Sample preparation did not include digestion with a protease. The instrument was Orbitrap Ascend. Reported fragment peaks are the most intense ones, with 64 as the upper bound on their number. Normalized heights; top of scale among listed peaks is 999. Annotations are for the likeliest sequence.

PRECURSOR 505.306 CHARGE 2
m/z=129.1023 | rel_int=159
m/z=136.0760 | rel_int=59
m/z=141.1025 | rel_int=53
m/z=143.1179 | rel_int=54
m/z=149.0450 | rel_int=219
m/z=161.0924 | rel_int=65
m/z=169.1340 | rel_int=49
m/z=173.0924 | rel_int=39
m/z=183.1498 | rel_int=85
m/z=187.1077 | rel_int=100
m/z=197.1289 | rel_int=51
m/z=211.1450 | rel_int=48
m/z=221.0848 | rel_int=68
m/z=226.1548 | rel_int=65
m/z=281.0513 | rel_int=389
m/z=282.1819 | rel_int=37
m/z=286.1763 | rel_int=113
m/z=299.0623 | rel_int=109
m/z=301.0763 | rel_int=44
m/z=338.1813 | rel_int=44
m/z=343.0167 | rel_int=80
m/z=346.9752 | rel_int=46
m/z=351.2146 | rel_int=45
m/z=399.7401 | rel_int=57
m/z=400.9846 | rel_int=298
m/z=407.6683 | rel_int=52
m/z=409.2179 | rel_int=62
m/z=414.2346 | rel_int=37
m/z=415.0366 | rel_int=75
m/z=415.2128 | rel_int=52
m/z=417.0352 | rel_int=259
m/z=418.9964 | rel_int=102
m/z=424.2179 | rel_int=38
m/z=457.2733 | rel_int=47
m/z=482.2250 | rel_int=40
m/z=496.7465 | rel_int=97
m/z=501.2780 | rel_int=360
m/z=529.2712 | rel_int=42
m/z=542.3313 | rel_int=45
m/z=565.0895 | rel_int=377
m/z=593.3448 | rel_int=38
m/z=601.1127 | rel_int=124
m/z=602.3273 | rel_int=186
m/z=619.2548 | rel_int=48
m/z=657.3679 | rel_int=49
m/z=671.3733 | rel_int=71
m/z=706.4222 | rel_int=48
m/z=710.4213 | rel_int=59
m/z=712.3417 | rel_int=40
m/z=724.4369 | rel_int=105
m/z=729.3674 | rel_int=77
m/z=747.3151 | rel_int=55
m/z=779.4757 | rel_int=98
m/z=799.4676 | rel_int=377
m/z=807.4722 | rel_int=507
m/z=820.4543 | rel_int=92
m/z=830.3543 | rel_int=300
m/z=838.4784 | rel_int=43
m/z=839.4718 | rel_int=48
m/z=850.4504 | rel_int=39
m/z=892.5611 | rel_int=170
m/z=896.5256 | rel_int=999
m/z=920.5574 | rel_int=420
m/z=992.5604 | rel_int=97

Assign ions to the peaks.
183.15 a2
211.15 b2
286.18 y3
414.23 y4
542.33 y5
671.37 y6
706.42 b6-18
724.44 b6
799.47 y7
892.56 a8
896.53 y8
920.56 b8

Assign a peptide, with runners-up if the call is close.
LPKEKQPVA [firm, 99%]

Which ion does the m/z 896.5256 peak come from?
At m/z 896.5256: y8, corresponding to the last 8 residues (PKEKQPVA), charge 1+.

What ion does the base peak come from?
m/z 896.5256 is due to y8, that is, the last 8 residues (PKEKQPVA), charge 1+.

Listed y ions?
y3, y4, y5, y6, y7 and y8.